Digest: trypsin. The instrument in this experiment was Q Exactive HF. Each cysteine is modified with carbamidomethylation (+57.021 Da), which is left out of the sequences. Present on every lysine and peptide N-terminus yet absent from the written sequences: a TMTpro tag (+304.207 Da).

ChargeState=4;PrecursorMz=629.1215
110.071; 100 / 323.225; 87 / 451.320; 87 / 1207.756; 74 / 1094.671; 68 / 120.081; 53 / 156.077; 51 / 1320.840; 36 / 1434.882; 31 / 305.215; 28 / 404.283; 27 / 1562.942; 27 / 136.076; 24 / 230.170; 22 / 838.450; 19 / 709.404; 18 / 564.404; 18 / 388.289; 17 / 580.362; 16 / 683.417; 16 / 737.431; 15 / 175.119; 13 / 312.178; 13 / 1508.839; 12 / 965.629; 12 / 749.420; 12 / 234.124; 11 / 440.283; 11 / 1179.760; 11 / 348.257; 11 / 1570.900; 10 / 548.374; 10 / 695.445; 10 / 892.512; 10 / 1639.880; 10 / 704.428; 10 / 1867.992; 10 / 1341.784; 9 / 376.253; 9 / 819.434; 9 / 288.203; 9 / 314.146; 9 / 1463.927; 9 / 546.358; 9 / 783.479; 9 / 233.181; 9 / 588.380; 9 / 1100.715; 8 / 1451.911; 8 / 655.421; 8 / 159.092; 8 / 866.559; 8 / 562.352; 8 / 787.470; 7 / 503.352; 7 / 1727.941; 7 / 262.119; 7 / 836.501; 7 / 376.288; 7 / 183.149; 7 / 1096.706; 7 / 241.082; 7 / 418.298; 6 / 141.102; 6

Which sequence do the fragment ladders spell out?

A neutral mass of 2512.457 Da follows from the precursor at m/z 629.1215 with charge 4+.

The y ions, taken from the C-terminus, build up from water plus a proton (19.018):
y1 451.320: +432.302 = K(+304.21)
y2 580.362: +129.042 = E
y3 709.404: +129.042 = E
y4 838.450: +129.046 = E
Remaining mass between the last y ion and MH+: 1675.01 = residues left unassigned

For the b series, read from the N-terminus and start from a proton (1.007):
b2 866.559: +865.552 = possibly E + K(+304.21), after taking off the terminal +304.21
b3 965.629: +99.070 = V
b4 1094.671: +129.042 = E
b5 1207.756: +113.085 = L/I
b6 1320.840: +113.084 = L/I
b7 1434.882: +114.042 = N
b8 1562.942: +128.060 = Q

Joining the ladders at b 1562.942 and y 838.450: 113.08 = L/I

That gives <gap 865.552>VELLNQLEEEK; these steps do not settle the rest. Mass does not tell L from I, so L stands for either.

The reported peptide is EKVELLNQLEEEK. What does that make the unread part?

The gap of 865.552 is (tmtpro)-EK(tmtpro), calculated 865.552.
The whole peptide comes to 2512.457 Da, against 2512.457 measured.

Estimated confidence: confident
Peak annotations:
tag ion: 305.215
y1: 451.320
y2-H2O: 562.352
y2: 580.362
y3: 709.404
y4: 838.450
b2: 866.559
b3: 965.629
b4: 1094.671
a5: 1179.760
b5: 1207.756
b6: 1320.840
b7: 1434.882
b8: 1562.942